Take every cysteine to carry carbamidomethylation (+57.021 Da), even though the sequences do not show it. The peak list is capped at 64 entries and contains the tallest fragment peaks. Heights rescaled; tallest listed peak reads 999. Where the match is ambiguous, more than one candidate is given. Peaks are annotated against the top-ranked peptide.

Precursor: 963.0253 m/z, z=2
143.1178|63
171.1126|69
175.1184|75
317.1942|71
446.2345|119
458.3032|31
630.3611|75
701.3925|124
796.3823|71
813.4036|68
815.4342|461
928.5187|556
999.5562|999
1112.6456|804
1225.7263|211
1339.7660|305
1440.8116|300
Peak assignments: y1 +R at 175.1184, y3 +AA at 317.1942, y4 +E at 446.2345, y6 +AI at 630.3611, y7 +A at 701.3925, y8 +N at 815.4342, y9 +L at 928.5187, y10 +A at 999.5562, y11 +L at 1112.6456, y12 +L at 1225.7263, y13 +N at 1339.7660, y14 +T at 1440.8116, b2 +GI at 171.1126, b8 at 813.4036, b8-NH3 at 796.3823, a2 at 143.1178
Candidates:
  GIADQTNLLALNAAIEAAR, 75%
  GLADQTNLLALNAAIEAAR, 25%
The sequence fits with Ile and with Leu.

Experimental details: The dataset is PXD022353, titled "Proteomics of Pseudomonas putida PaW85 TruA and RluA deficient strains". This one is from Pseudomonas putida KT2440. Sample conditions: strain: PaW85 (KT2440 isogenic); material: whole cells; genotype: rluA deletion; medium: M9 glucose + casamino acids; time: mid-log phase. Proteins were digested with trypsin. Spectra were acquired on LTQ Orbitrap XL.